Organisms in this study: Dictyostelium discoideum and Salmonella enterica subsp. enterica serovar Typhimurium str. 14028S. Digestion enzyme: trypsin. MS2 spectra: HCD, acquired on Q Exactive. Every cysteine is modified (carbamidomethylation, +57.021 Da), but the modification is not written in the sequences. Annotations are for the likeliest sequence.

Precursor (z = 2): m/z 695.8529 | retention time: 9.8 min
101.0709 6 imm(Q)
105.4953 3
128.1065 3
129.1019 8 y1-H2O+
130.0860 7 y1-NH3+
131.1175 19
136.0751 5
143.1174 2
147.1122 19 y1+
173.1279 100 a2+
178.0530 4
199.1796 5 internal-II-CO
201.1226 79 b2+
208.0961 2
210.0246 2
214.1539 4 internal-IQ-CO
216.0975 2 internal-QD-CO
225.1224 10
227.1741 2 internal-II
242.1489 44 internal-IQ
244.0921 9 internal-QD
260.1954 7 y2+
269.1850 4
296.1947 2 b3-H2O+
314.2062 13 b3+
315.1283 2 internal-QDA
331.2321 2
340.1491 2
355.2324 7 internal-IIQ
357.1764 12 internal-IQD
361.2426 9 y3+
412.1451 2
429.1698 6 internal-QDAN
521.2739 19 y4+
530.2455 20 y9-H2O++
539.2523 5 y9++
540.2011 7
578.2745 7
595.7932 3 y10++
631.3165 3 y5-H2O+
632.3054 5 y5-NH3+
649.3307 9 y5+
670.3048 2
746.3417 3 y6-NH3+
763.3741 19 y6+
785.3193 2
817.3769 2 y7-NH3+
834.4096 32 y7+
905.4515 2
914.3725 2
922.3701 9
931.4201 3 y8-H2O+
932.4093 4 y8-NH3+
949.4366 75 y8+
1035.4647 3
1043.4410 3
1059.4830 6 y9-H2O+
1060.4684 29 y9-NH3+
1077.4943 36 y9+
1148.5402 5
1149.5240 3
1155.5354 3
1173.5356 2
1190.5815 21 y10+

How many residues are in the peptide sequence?
12 residues.

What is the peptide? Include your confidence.
SIIQDANQCTIK, 99%

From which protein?
Probable flavin-containing monoamine oxidase A (maoA, Q54IT3, Dictyostelium discoideum), residues 237 to 248.

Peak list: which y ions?
y1, y2, y3, y4, y5, y6, y7, y8, y9 and y10.

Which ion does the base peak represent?
Assignment for m/z 173.1279: a2+, i.e. the first 2 residues (SI), charge 1+, minus CO.